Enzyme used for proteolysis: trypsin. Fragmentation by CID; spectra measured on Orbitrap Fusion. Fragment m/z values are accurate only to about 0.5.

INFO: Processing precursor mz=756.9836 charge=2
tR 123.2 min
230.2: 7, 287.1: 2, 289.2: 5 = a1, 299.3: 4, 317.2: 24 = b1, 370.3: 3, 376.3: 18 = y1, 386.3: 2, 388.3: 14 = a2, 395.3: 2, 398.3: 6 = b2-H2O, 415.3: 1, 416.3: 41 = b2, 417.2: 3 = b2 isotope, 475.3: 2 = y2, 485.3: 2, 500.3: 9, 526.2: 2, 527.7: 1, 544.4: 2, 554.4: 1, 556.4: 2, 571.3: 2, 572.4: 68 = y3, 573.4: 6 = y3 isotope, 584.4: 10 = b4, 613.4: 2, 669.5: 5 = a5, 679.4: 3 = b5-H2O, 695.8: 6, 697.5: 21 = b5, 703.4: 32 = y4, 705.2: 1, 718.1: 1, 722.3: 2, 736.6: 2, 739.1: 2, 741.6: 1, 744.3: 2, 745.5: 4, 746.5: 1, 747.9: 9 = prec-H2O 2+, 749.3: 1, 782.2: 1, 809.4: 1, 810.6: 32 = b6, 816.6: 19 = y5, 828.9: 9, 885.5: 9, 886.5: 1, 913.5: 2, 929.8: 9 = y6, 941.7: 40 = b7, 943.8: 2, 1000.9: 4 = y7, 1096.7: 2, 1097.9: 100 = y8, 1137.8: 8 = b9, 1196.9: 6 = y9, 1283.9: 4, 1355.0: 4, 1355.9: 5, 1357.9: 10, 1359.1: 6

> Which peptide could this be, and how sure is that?
(tmt)-SVPALLMPVK(tmt) - very strong